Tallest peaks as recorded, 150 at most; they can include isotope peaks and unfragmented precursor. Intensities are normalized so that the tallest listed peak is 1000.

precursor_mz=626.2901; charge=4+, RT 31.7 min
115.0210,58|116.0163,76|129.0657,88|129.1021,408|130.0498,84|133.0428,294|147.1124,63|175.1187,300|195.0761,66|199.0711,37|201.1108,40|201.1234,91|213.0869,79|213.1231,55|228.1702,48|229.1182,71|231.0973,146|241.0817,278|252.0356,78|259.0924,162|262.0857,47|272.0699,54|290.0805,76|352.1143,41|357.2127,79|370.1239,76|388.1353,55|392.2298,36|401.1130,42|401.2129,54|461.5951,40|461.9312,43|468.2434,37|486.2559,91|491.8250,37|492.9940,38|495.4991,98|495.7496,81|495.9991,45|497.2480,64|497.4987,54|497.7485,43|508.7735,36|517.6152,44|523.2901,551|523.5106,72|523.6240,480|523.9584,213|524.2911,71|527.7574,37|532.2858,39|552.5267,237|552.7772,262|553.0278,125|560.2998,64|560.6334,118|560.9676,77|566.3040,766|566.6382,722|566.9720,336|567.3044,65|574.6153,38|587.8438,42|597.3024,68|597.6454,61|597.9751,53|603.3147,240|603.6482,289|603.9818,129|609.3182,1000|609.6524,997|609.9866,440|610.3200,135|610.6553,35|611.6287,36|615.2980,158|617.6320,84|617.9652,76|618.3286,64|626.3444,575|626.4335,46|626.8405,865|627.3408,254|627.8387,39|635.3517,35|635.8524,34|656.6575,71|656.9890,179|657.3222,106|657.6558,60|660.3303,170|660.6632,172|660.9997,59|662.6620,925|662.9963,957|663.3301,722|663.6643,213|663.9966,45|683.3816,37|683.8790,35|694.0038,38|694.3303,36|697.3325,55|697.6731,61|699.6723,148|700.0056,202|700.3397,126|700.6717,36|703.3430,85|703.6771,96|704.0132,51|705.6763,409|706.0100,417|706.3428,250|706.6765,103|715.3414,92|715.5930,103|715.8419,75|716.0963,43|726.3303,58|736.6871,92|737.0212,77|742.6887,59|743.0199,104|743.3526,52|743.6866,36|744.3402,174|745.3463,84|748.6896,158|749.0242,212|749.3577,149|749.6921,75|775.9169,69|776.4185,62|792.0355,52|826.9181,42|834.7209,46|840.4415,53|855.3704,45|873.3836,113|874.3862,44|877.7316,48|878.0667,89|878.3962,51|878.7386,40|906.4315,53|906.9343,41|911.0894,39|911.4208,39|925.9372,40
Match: EEEEC(cam)EEGQIPRPRPQHPER
Certainty: very strong
Modified residues: carbamidomethylation on C5 | Chemical formula: C102H160N34O38S | Mass error: -1.6 ppm | Explained intensity: 56% | Bonds covered: 11 of 19 | Peptide ends: one end was not made by the enzyme | Order not fixed by the main ion series: G8-Q9, P11-R12, P13-H17, P18-E19
Ions assigned: y(15) 3+ 609.3182, y(15) 3+ M+1 609.6524, y(16) 3+ M+1 662.9963, y(16) 3+ 662.6620, y(14) 3+ 566.3040, y(14) 3+ M+1 566.6382, y(16) 3+ M+2 663.3301, y(13) 3+ 523.2901, y(13) 3+ M+1 523.6240, y(15) 3+ M+2 609.9866, y(17) 3+ M+1 706.0100, y(17) 3+ 705.6763, y(14) 3+ M+2 566.9720, y(1) 175.1187, C(cam) immonium 133.0428, b(2)-H2O 241.0817, y(17) 3+ M+2 706.3428, y(13) 3+ M+2 523.9584, y(16) 3+ M+3 663.6643, y(18) 3+ M+1 749.0242, b(2) 259.0924, y(18) 3+ 748.6896, y(18) 3+ M+2 749.3577, a(2) 231.0973, y(15) 3+ M+3 610.3200, y(17) 3+ M+3 706.6765, b(3)-H2O 370.1239, internal EC(cam) 290.0805, y(18) 3+ M+3 749.6921, y(13) 3+ M+3 524.2911, y(13)-NH3 2+ 775.9169, y(14) 3+ M+3 567.3044, y(13)-NH3 2+ M+1 776.4185, b(3) 388.1353, y(3) 401.2129, internal EC(cam)-H2O 272.0699, y(14)-NH3 2+ 840.4415, internal EC(cam)-CO 262.0857, p 3+ 834.7209, y(11) 3+ M+1 461.9312, y(11) 3+ 461.5951, y(3) 2+ 201.1108, y(11)-NH3 2+ 683.3816, y(8) 2+ 508.7735, y(10) 2+ 635.3517, y(11)-NH3 2+ M+1 683.8790, y(10) 2+ M+1 635.8524

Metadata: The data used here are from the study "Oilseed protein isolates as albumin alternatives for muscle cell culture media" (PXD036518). The sample: organism: Glycine max; material: soybean protein isolate; extract: alkaline extraction, acid precipitation, soluble at pH 7.2, ultrafiltration 3 kDa. The digesting enzyme was trypsin. Spectra were recorded on Orbitrap Exploris 480 using HCD fragmentation.